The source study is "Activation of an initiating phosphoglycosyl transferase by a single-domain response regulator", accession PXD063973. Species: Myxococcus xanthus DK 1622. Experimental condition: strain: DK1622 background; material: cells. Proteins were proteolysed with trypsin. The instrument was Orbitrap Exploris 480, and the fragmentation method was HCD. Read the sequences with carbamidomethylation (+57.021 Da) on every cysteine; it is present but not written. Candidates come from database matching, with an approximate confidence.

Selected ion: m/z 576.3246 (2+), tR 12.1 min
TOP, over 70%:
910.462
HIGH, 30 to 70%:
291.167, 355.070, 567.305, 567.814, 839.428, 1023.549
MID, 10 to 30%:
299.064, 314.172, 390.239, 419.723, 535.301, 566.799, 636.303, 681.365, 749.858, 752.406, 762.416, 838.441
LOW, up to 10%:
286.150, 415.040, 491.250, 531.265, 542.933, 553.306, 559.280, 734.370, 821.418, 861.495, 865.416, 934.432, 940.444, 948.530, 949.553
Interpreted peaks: 291.167 y3 +SGK, 390.239 y4 +V, 553.306 y5 +Y, 681.365 y7 +GA, 752.406 y8 +A, 839.428 y9 +S, 910.462 y10 +A, 1023.549 y11 +L, 762.416 b8, 861.495 b9 +V, 948.530 b10 +S, 535.301 y5-H2O, 734.370 y8-H2O, 821.418 y9-H2O, 567.814 precursor-NH3++
Assignment: KLASAGAYVSGK, confident
PTMs: none
Theoretical neutral mass: 1150.6346 Da
Explained intensity: 59%
Backbone bonds with an ion: 9 of 11
Protein match: Ankyrin repeat protein (MXAN_0285, Q1DFK8)
Location: 131-142
Species: Myxococcus xanthus
Measured neutral mass: 1150.635 Da
Stretches of unproven order: G6-A7, G11-K12